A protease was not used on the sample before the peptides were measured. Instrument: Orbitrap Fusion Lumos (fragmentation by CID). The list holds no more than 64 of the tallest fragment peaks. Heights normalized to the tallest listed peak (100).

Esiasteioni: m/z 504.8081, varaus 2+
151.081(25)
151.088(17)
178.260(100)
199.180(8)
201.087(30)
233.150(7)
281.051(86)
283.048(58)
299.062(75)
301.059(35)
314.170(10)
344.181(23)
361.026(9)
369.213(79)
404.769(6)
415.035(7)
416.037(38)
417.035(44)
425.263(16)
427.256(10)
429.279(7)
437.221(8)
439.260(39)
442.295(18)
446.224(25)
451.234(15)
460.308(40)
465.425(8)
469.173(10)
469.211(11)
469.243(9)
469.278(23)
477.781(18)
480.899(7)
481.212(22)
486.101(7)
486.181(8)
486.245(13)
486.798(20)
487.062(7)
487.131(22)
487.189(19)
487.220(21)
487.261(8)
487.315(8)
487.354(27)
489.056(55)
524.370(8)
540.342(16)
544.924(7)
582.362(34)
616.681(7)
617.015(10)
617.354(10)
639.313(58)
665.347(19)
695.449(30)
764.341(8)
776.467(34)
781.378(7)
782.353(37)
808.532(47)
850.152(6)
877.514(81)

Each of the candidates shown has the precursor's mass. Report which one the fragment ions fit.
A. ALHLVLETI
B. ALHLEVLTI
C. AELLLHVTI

(C)
The b and y ions that match come to 4 for A, 4 for B and 13 for C.

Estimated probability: 99%
Annotation: 201.087 is b2+ | 233.150 is y2+ | 314.170 is b3+ | 404.769 is y7++ | 427.256 is b4+ | 439.260 is b8++ | 469.278 is y4+ | 540.342 is b5+ | 582.362 is y5+ | 695.449 is y6+ | 776.467 is b7+ | 808.532 is y7+ | 877.514 is b8+